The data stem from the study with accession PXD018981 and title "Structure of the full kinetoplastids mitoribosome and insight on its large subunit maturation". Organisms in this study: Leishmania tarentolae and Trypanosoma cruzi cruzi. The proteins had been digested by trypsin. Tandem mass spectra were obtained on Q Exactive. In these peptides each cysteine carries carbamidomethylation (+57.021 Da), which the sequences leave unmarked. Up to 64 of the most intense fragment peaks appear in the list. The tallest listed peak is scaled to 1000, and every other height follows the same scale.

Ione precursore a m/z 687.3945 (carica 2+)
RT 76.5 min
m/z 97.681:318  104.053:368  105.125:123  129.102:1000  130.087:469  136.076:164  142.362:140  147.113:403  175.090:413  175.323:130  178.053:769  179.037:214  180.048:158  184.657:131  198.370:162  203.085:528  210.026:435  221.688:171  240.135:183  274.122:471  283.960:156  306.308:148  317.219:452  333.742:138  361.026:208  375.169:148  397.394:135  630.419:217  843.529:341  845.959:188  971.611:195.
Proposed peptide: MAAEKNVSLIGIK (prob. 0.99)
Modifications: none | Calculated mass: 1372.7748 Da | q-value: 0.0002 | Species: Leishmania tarentolae | Order taken from the database: M1-A2, E4-K5, N6-V7, S8-I10, G11-I12
Ion assignments:
m/z 97.681:318(n/a)  104.053:368(imm(M))  105.125:123(n/a)  129.102:1000(y1-H2O)  130.087:469(y1-NH3)  136.076:164(n/a)  142.362:140(n/a)  147.113:403(y1)  175.090:413(a2)  175.323:130(n/a)  178.053:769(n/a)  179.037:214(n/a)  180.048:158(n/a)  184.657:131(n/a)  198.370:162(n/a)  203.085:528(b2)  210.026:435(n/a)  221.688:171(n/a)  240.135:183(n/a)  274.122:471(b3)  283.960:156(n/a)  306.308:148(n/a)  317.219:452(y3)  333.742:138(n/a)  361.026:208(n/a)  375.169:148(n/a)  397.394:135(n/a)  630.419:217(y6)  843.529:341(y8)  845.959:188(n/a)  971.611:195(n/a).